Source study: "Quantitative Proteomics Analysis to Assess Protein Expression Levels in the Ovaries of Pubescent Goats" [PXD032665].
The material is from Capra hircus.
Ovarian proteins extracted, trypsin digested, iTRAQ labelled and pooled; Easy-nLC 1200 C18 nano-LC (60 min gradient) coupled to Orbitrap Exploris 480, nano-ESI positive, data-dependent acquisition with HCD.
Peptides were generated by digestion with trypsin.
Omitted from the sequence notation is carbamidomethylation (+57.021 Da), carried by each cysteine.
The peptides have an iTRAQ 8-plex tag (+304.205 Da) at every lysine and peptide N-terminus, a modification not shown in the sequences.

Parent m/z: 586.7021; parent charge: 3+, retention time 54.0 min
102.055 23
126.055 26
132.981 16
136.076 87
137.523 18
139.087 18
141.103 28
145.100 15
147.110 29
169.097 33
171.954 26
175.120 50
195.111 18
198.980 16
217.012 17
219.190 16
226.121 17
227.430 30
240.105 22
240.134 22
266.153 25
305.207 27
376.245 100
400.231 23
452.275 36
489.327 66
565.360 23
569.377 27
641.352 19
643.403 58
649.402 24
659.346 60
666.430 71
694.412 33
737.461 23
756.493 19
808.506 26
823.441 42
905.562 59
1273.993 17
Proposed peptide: ALPGLPPAAPPLLAR (99%)
Modifications: only the fixed ones
Formula: C76[13C]7H140N21[15N]O19
Theoretical neutral mass: 1757.0870 Da
Error: -1.5 ppm
Matched intensity: 42%
Cleavages seen: 10 of 14
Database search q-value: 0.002
Neutral mass: 1757.084 Da
Stretches of unproven order: P3-G4, P11-A14
Peak assignments:
y1	175.12
internal PAA	240.13
b1	376.25
b2	489.33
y5	569.38
b4	643.40
y6-17	649.40
y6	666.43
y7	737.46
b5	756.49
y8	808.51
y9	905.56